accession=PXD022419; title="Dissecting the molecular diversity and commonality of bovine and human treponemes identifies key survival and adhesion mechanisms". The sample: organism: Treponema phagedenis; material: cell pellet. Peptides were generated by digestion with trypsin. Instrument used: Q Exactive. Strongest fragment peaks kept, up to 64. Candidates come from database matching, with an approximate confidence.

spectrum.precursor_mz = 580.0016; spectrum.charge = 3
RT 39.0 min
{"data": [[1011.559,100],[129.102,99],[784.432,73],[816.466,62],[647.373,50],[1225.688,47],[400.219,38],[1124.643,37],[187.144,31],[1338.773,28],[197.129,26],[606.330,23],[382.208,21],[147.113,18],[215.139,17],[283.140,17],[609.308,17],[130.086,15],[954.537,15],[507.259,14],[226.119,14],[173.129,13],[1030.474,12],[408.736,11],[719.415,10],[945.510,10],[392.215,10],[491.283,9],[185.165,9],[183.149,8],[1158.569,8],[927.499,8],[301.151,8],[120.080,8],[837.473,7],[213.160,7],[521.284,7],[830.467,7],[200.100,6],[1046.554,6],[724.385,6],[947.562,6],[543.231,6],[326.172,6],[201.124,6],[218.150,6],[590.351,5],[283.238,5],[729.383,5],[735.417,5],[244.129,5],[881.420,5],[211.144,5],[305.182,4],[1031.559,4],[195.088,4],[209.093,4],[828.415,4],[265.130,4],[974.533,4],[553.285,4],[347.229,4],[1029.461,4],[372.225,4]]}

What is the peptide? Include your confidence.
GDKVITIGGIHGVVSSAK
Certainty: secure, 99%

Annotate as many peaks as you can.
129.10 → y1-H2O
130.09 → y1-NH3
147.11 → y1
185.17 → int. VI-CO
195.09 → int. HG
201.12 → y2-NH3
213.16 → int. VI
218.15 → y2
244.13 → int. DK
283.14 → b3-H2O
301.15 → b3
305.18 → y3
372.23 → a4
382.21 → b4-H2O
392.22 → y4
400.22 → b4
491.28 → y5
590.35 → y6
647.37 → y7
784.43 → y8
954.54 → y10
1011.56 → y11
1124.64 → y12
1225.69 → y13
1338.77 → y14
Another precursor seems to contribute: LTEPIVC[Carbamidomethyl]TVK/2 at m/z 580.32, with b2 215.14, y3 347.23, y4 507.26, y5 606.33, y6 719.42, y7 816.47, y8 945.51, y9 1046.55